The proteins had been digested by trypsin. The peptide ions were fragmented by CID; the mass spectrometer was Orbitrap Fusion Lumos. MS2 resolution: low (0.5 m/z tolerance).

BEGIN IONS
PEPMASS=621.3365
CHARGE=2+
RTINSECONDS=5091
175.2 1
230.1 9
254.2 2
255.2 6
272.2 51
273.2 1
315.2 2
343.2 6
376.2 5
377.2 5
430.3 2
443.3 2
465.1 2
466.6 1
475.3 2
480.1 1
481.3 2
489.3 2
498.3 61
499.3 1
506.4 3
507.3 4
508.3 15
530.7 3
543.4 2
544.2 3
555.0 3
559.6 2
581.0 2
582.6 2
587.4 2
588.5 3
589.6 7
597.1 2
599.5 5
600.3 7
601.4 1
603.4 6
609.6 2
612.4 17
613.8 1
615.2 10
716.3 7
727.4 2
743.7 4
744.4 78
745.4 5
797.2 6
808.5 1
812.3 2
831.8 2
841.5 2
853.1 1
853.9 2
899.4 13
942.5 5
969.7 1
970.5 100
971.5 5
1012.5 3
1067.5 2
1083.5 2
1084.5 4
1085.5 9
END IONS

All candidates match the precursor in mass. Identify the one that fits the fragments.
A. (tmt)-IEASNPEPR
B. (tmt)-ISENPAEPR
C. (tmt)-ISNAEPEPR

Candidate C: (tmt)-ISNAEPEPR.

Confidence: 99%
Annotated peaks:
  970.5 b7
  744.4 b5
  498.3 y4
  272.2 y2
  612.4 p-H2O++
  899.4 y8
  615.2 b4
  343.2 b1
  255.2 y2-NH3
  942.5 a7
  745.4 b5 isotope
  971.5 b7 isotope
  544.2 b3
  481.3 y4-NH3
  587.4 a4
  430.3 b2
  254.2 y2-H2O
  1067.5 b8
  499.3 y4 isotope